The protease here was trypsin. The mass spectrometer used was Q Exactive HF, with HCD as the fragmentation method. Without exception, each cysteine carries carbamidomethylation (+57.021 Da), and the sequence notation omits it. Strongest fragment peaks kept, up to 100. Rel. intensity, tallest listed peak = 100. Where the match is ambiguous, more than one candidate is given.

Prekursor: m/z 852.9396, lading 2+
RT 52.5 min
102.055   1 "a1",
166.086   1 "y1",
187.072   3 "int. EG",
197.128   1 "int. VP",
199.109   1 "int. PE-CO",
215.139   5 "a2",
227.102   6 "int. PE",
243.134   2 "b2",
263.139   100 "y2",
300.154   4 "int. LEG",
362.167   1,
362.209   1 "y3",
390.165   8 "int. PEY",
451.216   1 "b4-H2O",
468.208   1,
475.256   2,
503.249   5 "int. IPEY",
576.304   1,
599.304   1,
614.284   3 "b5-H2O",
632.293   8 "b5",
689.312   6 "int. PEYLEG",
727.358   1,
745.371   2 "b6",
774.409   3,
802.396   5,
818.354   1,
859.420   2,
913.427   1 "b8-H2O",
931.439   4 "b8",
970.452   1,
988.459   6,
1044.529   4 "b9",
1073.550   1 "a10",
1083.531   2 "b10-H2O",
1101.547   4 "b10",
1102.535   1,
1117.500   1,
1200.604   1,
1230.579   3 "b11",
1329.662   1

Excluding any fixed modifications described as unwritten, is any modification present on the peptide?
Modifications to report: none.

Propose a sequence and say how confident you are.
EIPEYLEGIGELVPF, 98%